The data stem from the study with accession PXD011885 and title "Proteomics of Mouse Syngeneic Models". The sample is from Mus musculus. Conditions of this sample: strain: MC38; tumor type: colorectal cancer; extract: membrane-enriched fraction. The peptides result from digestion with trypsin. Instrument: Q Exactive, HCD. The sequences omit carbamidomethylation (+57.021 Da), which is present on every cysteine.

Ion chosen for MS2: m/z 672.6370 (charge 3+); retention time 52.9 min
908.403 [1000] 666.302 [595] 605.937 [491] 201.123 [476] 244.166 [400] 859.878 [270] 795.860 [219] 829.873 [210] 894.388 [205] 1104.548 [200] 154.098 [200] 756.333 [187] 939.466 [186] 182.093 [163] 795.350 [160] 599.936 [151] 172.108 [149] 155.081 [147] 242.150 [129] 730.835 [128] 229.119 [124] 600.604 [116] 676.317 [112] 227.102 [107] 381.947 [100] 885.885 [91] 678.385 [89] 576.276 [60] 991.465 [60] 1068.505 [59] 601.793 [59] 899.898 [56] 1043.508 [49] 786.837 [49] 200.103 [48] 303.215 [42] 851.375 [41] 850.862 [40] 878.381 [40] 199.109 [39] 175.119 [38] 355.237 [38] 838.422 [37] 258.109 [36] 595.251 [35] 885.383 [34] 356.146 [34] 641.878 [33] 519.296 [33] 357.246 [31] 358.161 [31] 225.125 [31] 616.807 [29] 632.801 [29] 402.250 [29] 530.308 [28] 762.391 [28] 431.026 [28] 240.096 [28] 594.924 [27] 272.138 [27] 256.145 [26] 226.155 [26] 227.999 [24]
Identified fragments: y_2 = 303.215 | y_4 = 519.296 | y_10^2 = 632.801 | y_11^2 = 676.317 | y_12^2 = 756.333 | y_13^2 = 829.873 | y_14^2 = 894.388 | b_2 = 229.119 | b_3 = 358.161 | y_14-H2O^2 = 885.383 | y_14-NH3^2 = 885.885 | a_2 = 201.123
Best candidate: DLEFCSTEEEKETDRK
Match confidence: highly likely
Not ruled out: QAPEEEEEREEEQLNR as its M+1 isotope - less likely
Formula: C82H130N22O35S
Intensity explained: 20%
Bonds covered: 7 of 15
Order not fixed by the main ion series: D1-L2, T7-E12, T13-D14, R15-K16